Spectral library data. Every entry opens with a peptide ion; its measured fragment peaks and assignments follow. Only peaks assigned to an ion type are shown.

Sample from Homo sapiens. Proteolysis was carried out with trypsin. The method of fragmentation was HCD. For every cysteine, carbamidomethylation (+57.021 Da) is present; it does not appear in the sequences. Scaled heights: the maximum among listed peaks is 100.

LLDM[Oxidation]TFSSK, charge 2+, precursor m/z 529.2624
199.180; 100 "a(2)" / 831.355; 89 "y(7)"
767.357; 63 "y(7)-CH4SO" / 944.437; 30 "y(8)"
120.081; 27 "immonium F" / 227.176; 19 "b(2)"
129.102; 17 "y(1)-H2O" / 321.177; 16 "y(3)"
880.438; 16 "y(8)-CH4SO" / 147.113; 15 "y(1)"
130.086; 14 "y(1)-NH3" / 716.328; 13 "y(6)"
569.293; 12 "y(5)" / 468.245; 12 "y(4)"
893.410; 12 "b(8)-H2O" / 234.145; 5 "y(2)"
263.072; 4 "internal DM[Oxidation]" / 342.202; 4 "b(3)"
Confidence: 0.99

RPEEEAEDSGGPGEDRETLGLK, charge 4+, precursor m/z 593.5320
641.290; 100 "b(5)" / 712.327; 74 "b(6)"
664.845; 69 "y(13)++" / 708.361; 54 "y(14)++"
607.824; 51 "y(11)++" / 765.875; 43 "y(15)++"
636.334; 37 "y(12)++" / 512.248; 31 "b(4)"
254.162; 26 "b(2)" / 841.371; 24 "b(7)"
613.296; 18 "a(5)" / 756.869; 18 "y(15)-H2O++"
147.113; 18 "y(1)" / 559.298; 15 "y(10)++"
405.552; 15 "y(11)+++" / 129.103; 14 "y(1)-H2O"
317.219; 14 "y(3)" / 201.087; 14 "internal EA"
684.332; 13 "a(6)" / 383.204; 12 "b(3)"
130.087; 11 "y(1)-NH3" / 821.392; 11 "y(16)-H2O++"
694.316; 9 "b(6)-H2O" / 356.667; 9 "b(6)++"
365.193; 8 "b(3)-H2O" / 816.501; 7 "y(7)"
466.266; 7 "y(8)++" / 830.392; 7 "y(16)++"
Confidence: 0.99

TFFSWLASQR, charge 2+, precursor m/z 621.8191
221.129; 100 "a(2)" / 994.512; 57 "y(8)"
461.247; 49 "y(4)" / 574.331; 46 "y(5)"
847.444; 46 "y(7)" / 249.124; 43 "b(2)"
760.409; 26 "y(6)" / 390.211; 24 "y(3)"
120.081; 22 "immonium F" / 175.119; 9 "y(1)"
396.194; 9 "b(3)" / 465.215; 6 "b(4)-H2O"
235.108; 6 "internal FS" / 651.298; 3 "b(5)-H2O"
159.092; 2 "immonium W" / 303.178; 2 "y(2)"
483.227; 2 "b(4)" / 373.182; 2 "y(3)-NH3"
Confidence: 0.99

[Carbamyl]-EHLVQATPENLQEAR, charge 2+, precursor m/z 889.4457
310.114; 100 "b(2)" / 423.198; 87 "b(3)"
1256.623; 67 "y(11)" / 956.479; 62 "y(8)"
1355.691; 57 "y(12)" / 1128.563; 42 "y(10)"
522.267; 41 "b(4)" / 1057.526; 40 "y(9)"
110.072; 22 "immonium H" / 1468.774; 21 "y(13)"
650.322; 15 "b(5)" / 1239.600; 15 "y(11)-NH3"
803.419; 13 "y(14)++" / 721.362; 12 "b(6)"
395.203; 12 "a(3)" / 251.150; 11 "internal HL"
880.935; 10 "precursor-NH3++" / 246.156; 10 "y(2)"
804.403; 8 "b(7)-H2O" / 223.156; 6 "internal HL-CO"
730.385; 6 "y(6)" / 175.119; 5 "y(1)"
1238.609; 5 "y(11)-H2O" / 822.408; 5 "b(7)"
350.218; 5 "internal HLV" / 880.438; 4 "precursor-H2O++"
494.271; 4 "a(4)"
Confidence: 0.99

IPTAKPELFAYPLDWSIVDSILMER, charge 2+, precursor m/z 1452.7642
511.326; 100 "b(5)" / 1673.863; 73 "y(14)"
398.240; 62 "internal PTAK" / 2394.235; 60 "y(20)"
748.407; 54 "y(6)" / 1348.689; 44 "y(11)"
1231.676; 42 "b(11)" / 383.229; 35 "b(4)"
270.145; 33 "internal PTA" / 1836.934; 30 "y(15)"
850.501; 25 "b(8)" / 312.192; 24 "b(3)"
355.235; 23 "a(4)" / 252.135; 21 "internal PTA-H2O"
1068.609; 21 "b(10)" / 1907.970; 21 "y(16)"
1444.247; 20 "precursor-NH3++" / 211.145; 19 "b(2)"
1443.779; 11 "precursor-H2O++" / 200.140; 11 "internal AK"
2055.041; 11 "y(17)" / 183.150; 8 "a(2)"
737.417; 8 "b(7)" / 962.496; 8 "y(8)"
1556.850; 8 "b(14)" / 199.108; 7 "internal PT"
1162.608; 7 "y(10)" / 365.221; 7 "b(4)-H2O"
175.119; 7 "y(1)"
Confidence: 0.99